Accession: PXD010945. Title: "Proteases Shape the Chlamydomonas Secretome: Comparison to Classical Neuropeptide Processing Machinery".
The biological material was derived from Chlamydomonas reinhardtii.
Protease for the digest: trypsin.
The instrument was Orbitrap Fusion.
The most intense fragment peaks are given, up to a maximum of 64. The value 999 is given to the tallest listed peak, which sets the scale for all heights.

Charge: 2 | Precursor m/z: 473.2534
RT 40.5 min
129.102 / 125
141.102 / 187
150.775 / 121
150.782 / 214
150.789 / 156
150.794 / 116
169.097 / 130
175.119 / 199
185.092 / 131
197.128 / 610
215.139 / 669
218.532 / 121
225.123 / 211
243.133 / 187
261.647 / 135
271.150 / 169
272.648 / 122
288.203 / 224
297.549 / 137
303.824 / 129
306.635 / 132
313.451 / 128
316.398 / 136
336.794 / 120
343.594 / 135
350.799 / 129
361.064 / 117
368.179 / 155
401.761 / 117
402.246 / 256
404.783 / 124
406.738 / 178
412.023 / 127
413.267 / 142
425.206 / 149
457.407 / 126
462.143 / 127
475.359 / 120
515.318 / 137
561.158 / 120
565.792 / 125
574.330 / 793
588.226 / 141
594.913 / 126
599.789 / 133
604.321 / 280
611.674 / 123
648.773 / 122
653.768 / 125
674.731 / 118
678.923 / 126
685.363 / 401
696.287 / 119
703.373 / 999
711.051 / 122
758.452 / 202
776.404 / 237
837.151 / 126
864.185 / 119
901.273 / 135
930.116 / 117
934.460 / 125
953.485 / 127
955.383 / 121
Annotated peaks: y1 +R (175.119) | y2 +L (288.203) | y3 +N (402.246) | y5 +TA (574.330) | y6 +E (703.373) | b2 +EL (243.133) | y6-H2O (685.363) | b2-H2O (225.123) | a2 (215.139)
Putative peptide: ELETANLR (almost certain, 98%)
Mods: none
Calculated mass: 944.4927 Da
Precursor mass error: -0.5 ppm
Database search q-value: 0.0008
Observed mass: 944.492 Da
Order not fixed by the main ion series: E1-L2, T4-A5